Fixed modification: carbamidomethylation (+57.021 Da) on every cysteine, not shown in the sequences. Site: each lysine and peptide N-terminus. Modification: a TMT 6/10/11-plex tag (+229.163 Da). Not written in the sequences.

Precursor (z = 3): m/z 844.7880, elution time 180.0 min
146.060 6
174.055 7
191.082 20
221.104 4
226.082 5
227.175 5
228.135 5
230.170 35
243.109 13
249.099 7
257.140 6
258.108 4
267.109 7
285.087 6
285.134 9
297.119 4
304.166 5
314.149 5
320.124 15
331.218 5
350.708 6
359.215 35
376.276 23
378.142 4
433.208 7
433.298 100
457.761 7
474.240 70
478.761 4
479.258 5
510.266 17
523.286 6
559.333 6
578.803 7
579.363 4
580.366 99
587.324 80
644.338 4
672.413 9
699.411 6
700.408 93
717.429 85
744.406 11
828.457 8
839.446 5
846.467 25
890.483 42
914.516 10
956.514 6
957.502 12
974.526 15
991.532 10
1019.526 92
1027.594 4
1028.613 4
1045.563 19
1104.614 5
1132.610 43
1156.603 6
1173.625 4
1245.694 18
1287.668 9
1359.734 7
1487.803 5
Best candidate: EDLIW[Trp->Kynurenin]ELLNQAQEHFGK (90%)
Theoretical neutral mass: 2531.3426 Da
Mass error: -0.2 ppm
Backbone bonds with an ion: 16 of 16
Species: Homo sapiens
Annotated peaks:
227.175,LI internal
228.135,LN internal
230.170,intact tag
243.109,NQ internal
249.099,EH-H2O internal
257.140,HF-CO internal
258.108,QE internal
267.109,EH internal
285.134,HF internal
304.166,IW[Trp->Kynurenin] internal
314.149,NQA internal
320.124,W[Trp->Kynurenin]E internal
331.218,a1+
359.215,b1+
376.276,y1+
433.208,IW[Trp->Kynurenin]E internal
433.298,y2+
474.240,b2+
478.761,y6-H2O++
479.258,y6-NH3++
523.286,y7++
559.333,a3+
578.803,y8-NH3++
580.366,y3+
587.324,b3+
644.338,y9++
672.413,a4+
699.411,y4-H2O+
700.408,b4+
717.429,y4+
828.457,y5-H2O+
846.467,y5+
890.483,b5+
956.514,y6-H2O+
957.502,y6-NH3+
974.526,y6+
991.532,a6+
1019.526,b6+
1045.563,y7+
1104.614,a7+
1132.610,b7+
1156.603,y8-NH3+
1173.625,y8+
1245.694,b8+
1287.668,y9+
1359.734,b9+
1487.803,b10+

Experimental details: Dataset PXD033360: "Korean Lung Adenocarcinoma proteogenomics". The specimen is from Homo sapiens. Conditions of this sample: material: lung tissue; clinical group: never-smoker lung adenocarcinoma without EGFR or ALK alteration; extract: tryptic peptides, high-pH reversed-phase fraction, global proteome; fraction: 15. Protease for the digest: trypsin. Fragment spectra were generated by HCD and measured on Q Exactive.